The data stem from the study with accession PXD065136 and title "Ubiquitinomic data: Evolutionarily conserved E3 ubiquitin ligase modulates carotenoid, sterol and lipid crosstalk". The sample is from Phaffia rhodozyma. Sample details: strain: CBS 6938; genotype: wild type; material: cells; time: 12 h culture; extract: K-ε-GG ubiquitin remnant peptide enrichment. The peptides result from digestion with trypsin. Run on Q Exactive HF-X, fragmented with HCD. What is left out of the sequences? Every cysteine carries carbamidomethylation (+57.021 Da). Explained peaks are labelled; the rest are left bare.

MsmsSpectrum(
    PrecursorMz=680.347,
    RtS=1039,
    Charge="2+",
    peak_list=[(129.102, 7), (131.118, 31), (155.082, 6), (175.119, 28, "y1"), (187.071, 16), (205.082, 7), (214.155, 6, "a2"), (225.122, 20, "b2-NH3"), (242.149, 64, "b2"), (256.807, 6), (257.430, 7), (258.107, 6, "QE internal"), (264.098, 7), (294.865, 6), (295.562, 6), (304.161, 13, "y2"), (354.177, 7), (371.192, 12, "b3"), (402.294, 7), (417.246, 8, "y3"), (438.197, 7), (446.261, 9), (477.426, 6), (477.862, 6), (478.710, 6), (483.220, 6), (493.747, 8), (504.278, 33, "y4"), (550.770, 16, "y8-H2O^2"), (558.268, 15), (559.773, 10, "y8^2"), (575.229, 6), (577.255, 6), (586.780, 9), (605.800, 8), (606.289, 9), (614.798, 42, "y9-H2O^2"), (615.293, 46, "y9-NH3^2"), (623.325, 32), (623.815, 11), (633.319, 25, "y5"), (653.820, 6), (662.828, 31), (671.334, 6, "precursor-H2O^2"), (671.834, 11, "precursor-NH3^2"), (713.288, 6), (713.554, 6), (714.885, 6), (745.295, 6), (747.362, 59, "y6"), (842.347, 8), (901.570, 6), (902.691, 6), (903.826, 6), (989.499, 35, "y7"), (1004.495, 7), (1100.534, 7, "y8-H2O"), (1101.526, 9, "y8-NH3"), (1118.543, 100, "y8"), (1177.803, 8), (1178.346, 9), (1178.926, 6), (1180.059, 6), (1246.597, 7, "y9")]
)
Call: IQEK[GG]NESLER [0.99]
Molecular formula: C55H94N18O22; Matched intensity: 60%; Bond coverage: 9 of 9; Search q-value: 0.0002; Observed mass: 1358.679 Da; Residues the ladder does not order: none